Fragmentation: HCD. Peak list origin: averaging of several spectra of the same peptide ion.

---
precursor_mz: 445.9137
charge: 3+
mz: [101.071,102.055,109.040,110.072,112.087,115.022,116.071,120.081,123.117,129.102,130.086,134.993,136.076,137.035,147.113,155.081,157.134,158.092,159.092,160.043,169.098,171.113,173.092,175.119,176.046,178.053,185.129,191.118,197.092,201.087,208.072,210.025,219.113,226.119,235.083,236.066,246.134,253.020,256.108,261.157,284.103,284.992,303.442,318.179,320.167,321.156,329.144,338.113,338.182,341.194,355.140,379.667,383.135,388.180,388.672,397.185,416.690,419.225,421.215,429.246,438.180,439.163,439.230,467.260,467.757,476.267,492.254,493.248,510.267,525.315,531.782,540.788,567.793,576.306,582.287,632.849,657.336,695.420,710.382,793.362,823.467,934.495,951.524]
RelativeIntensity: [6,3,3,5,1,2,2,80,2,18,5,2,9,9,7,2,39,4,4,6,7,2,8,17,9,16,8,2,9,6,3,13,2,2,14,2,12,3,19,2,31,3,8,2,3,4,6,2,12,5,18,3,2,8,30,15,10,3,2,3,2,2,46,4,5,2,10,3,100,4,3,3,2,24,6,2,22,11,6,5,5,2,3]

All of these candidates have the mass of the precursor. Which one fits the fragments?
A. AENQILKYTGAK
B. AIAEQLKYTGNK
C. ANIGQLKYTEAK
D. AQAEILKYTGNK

B

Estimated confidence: 0.99
Interpreted peaks: a2 (157.134); y10++ (576.306); y1-H2O (129.102); immonium Y (136.076); b2 (185.129); y1 (147.113); y5 (582.287); immonium Q (101.071); y6 (710.382); y1-NH3 (130.086); y8-NH3++ (467.757); y7 (823.467); y8-H2O++ (467.260); y4 (419.225); y9-H2O++ (531.782); immonium E (102.055); y8 (951.524); y9++ (540.788); y8-NH3 (934.495); y10-NH3++ (567.793); y8++ (476.267); y3 (318.179); y11++ (632.849); y2 (261.157)